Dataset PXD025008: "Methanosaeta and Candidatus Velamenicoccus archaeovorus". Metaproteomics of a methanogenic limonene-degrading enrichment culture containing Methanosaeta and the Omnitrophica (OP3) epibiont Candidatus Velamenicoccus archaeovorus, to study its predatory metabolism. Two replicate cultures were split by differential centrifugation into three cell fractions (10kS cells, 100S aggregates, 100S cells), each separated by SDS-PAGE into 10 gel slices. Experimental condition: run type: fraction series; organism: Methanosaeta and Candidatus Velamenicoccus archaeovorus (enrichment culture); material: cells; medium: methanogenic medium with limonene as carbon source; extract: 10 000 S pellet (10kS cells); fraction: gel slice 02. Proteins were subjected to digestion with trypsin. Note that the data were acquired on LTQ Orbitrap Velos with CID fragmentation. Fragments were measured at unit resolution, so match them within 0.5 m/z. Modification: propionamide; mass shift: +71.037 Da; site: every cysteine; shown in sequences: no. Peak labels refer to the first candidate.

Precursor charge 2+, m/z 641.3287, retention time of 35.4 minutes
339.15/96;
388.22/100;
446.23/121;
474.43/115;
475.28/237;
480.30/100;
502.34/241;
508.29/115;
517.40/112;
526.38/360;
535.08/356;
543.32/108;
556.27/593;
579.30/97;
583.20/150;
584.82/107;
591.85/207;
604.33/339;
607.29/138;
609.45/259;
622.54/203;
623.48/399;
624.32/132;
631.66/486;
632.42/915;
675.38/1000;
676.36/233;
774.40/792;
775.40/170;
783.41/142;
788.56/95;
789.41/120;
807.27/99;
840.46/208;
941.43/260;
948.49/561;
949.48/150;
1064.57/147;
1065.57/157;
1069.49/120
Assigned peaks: 388.22: y4, 475.28: y5, 480.30: a4, 508.29: b4, 556.27: y10^2+, 579.30: a5, 584.82: y11^2+, 604.33: y6, 607.29: b5, 632.42: parent-H2O^2+, 675.38: y7, 676.36: y7 13C, 774.40: y8, 775.40: y8 13C, 789.41: b7-H2O, 807.27: b7, 948.49: y9, 949.48: y9 13C, 1064.57: b10
Leading candidate: LGYCVAESGIAK
How sure: near certain, 99%
Could also be: nothing close
PTMs: only the fixed ones
Formula: C56H92N14O18S
Calculated mass: 1280.6435 Da
Mass error: -0.5 ppm
Matched intensity: 58%
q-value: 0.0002
Measured neutral mass: 1280.643 Da